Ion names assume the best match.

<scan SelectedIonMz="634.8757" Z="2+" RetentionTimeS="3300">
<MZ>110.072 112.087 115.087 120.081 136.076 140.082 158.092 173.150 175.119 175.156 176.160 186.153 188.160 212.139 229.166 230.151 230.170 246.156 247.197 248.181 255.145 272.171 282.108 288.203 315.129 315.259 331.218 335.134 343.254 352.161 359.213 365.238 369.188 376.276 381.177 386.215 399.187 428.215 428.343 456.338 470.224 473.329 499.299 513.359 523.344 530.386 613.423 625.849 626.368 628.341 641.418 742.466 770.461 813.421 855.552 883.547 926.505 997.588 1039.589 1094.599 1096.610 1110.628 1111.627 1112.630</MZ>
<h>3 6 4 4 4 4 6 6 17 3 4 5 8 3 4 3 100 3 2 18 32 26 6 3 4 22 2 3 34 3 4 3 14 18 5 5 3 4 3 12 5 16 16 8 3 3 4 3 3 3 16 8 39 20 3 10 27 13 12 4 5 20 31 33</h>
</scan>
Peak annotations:
175.119,y1 +R
272.171,y2 +P
386.215,y3 +N
499.299,y4 +I
628.341,y5 +E
813.421,y7 +GQ
926.505,y8 +L
343.254,b1 +(tmt)-L
456.338,b2 +L
513.359,b3 +G
641.418,b4 +Q
770.461,b5 +E
883.547,b6 +I
997.588,b7 +N
158.092,y1-NH3
255.145,y2-NH3
369.188,y3-NH3
315.259,a1
428.343,a2
613.423,a4
742.466,a5
855.552,a6
626.368,precursor-NH3++
315.129,int(GQE)
428.215,int(LGQE)
112.087,imm. R-NH3
230.170,intact tag
Sequence: (tmt)-LLGQEINPR, probability 0.99
PTMs: a TMT 6/10/11-plex tag on the N-terminus
Theoretical neutral mass: 1267.7451 Da
Error: -6.5 ppm
Intensity explained: 63%
Backbone bonds with an ion: 8 of 8
From protein: Kynurenine--oxoglutarate transaminase 1 (KYAT1, A0A3Q2H247)
Protein's organism: Equus caballus
Residues whose order the peaks leave open: none

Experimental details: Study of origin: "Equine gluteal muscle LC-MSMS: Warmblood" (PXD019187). Species of origin: Equus caballus. Sample details: strain: Warmblood; material: gluteus medius muscle; mixed groups: myofibrillar myopathy and control horses in one TMT10 set; extract: RIPA buffer protein extract, tryptic peptides. For digestion, trypsin was used. The mass spectrometer was Q Exactive HF.